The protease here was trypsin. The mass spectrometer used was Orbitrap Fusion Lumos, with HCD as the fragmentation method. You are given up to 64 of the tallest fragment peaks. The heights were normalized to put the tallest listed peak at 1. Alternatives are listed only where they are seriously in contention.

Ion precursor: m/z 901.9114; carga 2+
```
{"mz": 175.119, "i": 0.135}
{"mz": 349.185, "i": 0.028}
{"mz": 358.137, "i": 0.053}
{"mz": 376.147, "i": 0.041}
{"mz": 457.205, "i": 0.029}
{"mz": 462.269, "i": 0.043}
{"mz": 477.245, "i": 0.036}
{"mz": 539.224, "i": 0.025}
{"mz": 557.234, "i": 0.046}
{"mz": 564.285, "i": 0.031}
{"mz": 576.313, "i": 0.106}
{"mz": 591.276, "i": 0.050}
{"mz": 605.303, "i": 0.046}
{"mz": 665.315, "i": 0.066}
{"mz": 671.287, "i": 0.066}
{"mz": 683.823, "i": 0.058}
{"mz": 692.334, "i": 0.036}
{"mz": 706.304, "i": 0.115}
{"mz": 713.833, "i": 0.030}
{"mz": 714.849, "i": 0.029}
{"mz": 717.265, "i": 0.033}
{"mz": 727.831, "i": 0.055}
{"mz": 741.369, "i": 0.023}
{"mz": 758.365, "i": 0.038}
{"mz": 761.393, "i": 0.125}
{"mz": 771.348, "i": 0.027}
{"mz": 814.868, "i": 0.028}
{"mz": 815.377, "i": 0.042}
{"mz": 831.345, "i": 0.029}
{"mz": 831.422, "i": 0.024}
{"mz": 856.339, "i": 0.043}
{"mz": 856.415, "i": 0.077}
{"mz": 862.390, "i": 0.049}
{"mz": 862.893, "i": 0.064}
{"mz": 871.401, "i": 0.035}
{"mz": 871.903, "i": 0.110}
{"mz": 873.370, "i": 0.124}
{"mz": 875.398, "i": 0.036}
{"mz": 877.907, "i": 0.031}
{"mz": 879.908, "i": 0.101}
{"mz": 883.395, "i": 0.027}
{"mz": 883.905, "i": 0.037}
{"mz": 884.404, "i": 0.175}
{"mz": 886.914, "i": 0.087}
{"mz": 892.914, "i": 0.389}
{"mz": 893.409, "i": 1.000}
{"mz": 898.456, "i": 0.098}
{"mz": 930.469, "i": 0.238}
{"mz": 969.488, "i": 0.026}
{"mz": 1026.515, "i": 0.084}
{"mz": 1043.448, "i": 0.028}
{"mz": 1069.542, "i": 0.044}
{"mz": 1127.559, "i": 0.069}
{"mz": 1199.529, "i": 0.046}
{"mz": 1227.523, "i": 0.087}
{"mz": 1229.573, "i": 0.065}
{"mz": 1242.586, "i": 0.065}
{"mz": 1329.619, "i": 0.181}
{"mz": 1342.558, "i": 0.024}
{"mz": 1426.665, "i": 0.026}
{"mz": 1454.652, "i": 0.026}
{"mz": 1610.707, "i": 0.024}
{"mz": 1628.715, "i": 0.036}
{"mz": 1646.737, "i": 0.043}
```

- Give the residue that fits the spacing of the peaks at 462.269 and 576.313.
  The distance between the peaks is 114.044, which fits the residue mass of asparagine (N), 114.043.

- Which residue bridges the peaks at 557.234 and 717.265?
  Observed 160.031, residue mass 160.031, matched to cysteine (C) with carbamidomethylation.

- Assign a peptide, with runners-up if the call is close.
  GTSSSHC[Carbamidomethyl]RPQENISSR (99%)

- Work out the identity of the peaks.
  175.12 -> y1; 349.19 -> y3; 462.27 -> y4; 539.22 -> b6-H2O; 557.23 -> b6; 576.31 -> y5; 671.29 -> b12(2+); 683.82 -> y11-NH3(2+); 692.33 -> y11(2+); 717.27 -> b7; 727.83 -> b13(2+); 771.35 -> b14(2+); 814.87 -> b15(2+); 815.38 -> b15(2+) M+1; 856.34 -> b8-NH3; 873.37 -> b8; 892.91 -> precursor-H2O(2+); 893.41 -> precursor-NH3(2+); 930.47 -> y8; 1069.54 -> y9-NH3; 1199.53 -> a11; 1227.52 -> b11; 1229.57 -> y10-NH3; 1426.67 -> a13; 1454.65 -> b13; 1610.71 -> b15-H2O; 1628.72 -> b15